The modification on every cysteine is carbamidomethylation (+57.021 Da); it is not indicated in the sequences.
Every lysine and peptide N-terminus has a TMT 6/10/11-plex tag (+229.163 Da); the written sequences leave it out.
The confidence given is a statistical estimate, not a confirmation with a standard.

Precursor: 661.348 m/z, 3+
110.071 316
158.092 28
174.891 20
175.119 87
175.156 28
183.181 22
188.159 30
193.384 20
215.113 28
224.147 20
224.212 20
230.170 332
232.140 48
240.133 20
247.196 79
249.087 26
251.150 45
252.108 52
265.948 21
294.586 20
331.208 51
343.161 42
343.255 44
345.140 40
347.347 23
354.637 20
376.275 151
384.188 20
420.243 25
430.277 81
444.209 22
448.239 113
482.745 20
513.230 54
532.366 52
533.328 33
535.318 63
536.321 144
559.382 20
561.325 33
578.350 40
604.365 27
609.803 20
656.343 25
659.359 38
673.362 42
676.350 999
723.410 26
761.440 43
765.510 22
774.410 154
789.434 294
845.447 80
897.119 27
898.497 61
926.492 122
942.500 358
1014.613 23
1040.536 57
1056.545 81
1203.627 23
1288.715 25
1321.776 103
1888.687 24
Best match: W[Dioxidation]IDIHNPATNEVVGR (strong, 90%)
Formula: C84[13C]4H137N24[15N]O27 | Theoretical neutral mass: 1981.0220 Da | Matched intensity: 74% | Backbone bonds with an ion: 13 of 14 | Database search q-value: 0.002 | Measured neutral mass: 1981.022 Da
Interpreted peaks: 110.071: H immonium, 158.092: y1-NH3, 175.119: y1, 215.113: y2-NH3, 230.170: intact tag, 232.140: y2, 251.150: int. IH, 252.108: int. HN, 331.208: y3, 343.161: int. NEV, 345.140: int. TNE, 384.188: int. NPAT, 420.243: a1, 430.277: y4, 444.209: int. TNEV, 448.239: b1, 513.230: int. PATNE, 533.328: a2, 561.325: b2, 673.362: y6, 676.350: b3, 761.440: a4, 774.410: y7, 789.434: b4, 845.447: y8, 898.497: a5, 926.492: b5, 942.500: y9, 1040.536: b6, 1056.545: y10

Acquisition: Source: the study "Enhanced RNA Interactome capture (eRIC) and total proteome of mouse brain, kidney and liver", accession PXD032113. Sample origin: Mus musculus. Recorded for this sample: strain: C57BL/6J; genotype: wild type. Protein cleavage by trypsin. Spectrometer: Orbitrap Fusion Lumos.